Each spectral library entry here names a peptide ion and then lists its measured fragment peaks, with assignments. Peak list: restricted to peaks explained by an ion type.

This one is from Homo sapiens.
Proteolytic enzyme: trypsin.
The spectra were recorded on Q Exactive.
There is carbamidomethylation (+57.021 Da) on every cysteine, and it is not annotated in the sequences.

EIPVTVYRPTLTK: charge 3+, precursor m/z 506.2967
147.113 [1] y1
169.134 [7] int PV-CO
197.129 [6] int PV
215.139 [11] a2
248.160 [2] y2
298.176 [2] int PVT
425.587 [4] y11(3+)
489.295 [3] y8(2+)
520.287 [2] int TVYR
539.817 [31] y9(2+)
559.348 [3] y5
589.350 [18] y10(2+)
628.872 [2] y11-H2O(2+)
637.877 [19] y11(2+)
860.493 [5] y7-H2O
878.509 [26] y7
977.579 [22] y8
1078.625 [100] y9
1177.696 [17] y10
Reliability: 99%